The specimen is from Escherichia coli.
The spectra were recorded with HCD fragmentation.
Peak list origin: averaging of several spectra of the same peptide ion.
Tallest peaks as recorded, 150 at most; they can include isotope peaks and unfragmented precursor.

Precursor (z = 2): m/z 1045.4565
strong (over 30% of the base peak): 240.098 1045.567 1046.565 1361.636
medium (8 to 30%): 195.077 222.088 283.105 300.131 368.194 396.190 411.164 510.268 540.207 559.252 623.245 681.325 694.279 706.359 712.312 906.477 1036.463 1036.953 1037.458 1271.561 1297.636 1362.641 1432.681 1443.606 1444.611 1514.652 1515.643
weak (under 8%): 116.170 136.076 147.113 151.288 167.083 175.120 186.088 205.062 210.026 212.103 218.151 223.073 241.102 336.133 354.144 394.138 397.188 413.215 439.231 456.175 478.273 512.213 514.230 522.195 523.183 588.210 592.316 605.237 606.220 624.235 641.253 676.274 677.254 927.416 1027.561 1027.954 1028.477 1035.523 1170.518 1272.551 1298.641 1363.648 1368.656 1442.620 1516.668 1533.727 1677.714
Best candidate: QGNLYAGDTQN(deam)TNSDAYTR
Probability correct: 0.85
Competing matches: QGNLYAGDTQNTN(deam)SDAYTR (0.10)
Too few site-determining ions to place the modification firmly.
Elemental formula: C85H128N26O36; Calculated mass: 2088.8985 Da; Intensity explained: 28%
Marked peaks (best match):
136.076	imm. Y
175.120	y1
186.088	b2
283.105	b3-NH3
300.131	b3
396.190	b4-NH3
397.188	b4-NH3 iso1
413.215	b4
439.231	y3
510.268	y4
559.252	b5-NH3
927.416	y8
1036.463	prec-H2O++
1036.953	prec-H2O++ iso1
1037.458	prec-H2O++ iso2
1170.518	y10
1271.561	y11
1272.551	y11 iso1
1443.606	y13
1444.611	y13 iso1
1514.652	y14
1515.643	y14 iso1
1516.668	y14 iso2
1677.714	y15